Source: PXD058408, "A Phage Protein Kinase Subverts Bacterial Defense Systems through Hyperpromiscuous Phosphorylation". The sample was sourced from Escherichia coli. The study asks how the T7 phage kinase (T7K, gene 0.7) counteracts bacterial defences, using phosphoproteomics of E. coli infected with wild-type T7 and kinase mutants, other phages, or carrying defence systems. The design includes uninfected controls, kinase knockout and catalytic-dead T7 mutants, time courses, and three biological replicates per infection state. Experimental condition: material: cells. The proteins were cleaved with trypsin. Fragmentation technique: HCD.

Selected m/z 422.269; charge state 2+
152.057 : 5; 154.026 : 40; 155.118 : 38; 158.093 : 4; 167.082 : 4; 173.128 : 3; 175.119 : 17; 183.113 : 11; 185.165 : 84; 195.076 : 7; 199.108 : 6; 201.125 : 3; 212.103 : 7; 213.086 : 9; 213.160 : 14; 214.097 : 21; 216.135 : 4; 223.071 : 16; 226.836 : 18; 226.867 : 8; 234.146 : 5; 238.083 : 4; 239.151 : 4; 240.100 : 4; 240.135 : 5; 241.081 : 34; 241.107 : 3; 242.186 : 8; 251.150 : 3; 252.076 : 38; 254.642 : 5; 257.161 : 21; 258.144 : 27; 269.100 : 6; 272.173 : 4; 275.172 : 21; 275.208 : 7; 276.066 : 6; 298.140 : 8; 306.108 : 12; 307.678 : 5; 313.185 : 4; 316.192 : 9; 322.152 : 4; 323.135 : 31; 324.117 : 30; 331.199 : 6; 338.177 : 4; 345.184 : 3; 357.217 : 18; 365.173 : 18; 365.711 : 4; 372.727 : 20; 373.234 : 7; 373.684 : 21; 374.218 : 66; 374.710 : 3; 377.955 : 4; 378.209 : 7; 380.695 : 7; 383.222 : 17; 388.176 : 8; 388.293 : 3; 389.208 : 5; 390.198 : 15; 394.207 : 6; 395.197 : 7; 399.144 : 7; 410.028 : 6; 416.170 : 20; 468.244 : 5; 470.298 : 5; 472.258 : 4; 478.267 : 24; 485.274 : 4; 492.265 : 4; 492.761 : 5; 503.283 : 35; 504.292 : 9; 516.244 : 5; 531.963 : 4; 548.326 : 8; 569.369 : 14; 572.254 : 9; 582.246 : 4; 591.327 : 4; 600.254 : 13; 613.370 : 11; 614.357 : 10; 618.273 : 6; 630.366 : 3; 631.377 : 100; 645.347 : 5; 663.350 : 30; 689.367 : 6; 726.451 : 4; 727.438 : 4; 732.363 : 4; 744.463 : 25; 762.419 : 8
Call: VIKLDQK
How sure: 99%
PTMs: none; Molecular formula: C38H70N10O11; Theoretical neutral mass: 842.5226 Da; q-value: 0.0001; Protein match: Small ribosomal subunit protein bS1 (rpsA, P0AG69); Location: 156-162; Stretches of unproven order: Q6-K7
Ions assigned: y2 (275.17), y3 (390.20), y4 (503.28), y5 (631.38), y5++ (316.19), y6 (744.46), b2 (213.16), b5 (569.37), y2-H2O (257.16), y2-NH3 (258.14), y4-H2O (485.27), y5-H2O (613.37), y5-NH3 (614.36), y5-NH3++ (307.68), y6-H2O (726.45), y6-NH3 (727.44), a2 (185.17), internal IKLD (470.30)